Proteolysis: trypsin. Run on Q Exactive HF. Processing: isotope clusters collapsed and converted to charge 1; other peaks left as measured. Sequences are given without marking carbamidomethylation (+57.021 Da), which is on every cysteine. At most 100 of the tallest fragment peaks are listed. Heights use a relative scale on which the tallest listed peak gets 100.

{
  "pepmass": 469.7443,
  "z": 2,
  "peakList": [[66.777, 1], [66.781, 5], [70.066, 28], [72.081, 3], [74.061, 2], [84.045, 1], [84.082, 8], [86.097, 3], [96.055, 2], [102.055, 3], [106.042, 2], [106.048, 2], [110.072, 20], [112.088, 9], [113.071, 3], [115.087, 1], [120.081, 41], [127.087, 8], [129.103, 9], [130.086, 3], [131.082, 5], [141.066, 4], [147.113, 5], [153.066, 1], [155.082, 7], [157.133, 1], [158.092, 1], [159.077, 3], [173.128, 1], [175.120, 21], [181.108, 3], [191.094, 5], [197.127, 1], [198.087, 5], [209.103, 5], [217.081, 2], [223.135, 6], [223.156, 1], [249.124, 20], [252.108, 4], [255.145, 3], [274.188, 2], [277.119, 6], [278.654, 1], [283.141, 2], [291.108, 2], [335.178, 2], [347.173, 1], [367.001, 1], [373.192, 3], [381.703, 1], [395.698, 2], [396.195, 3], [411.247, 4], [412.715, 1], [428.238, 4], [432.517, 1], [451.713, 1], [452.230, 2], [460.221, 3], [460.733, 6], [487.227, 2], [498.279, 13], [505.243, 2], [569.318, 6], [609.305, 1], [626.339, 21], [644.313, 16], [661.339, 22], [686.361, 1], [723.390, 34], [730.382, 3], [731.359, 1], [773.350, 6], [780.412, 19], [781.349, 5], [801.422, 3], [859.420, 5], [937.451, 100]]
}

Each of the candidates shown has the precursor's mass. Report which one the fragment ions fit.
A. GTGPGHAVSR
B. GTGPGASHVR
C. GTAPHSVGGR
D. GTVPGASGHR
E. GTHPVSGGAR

Candidate B: GTGPGASHVR.

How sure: 99%
Assignments:
P immonium: 70.066
V immonium: 72.081
T immonium: 74.061
H immonium: 110.072
R-NH3 immonium: 112.088
a2: 131.082
b2-H2O: 141.066
y1-NH3: 158.092
b2: 159.077
y1: 175.120
b3-H2O: 198.087
y2: 274.188
internal GPGA: 283.141
y8-H2O(2+): 381.703
y3: 411.247
y4: 498.279
y5: 569.318
y6: 626.339
y7: 723.390
y8: 780.412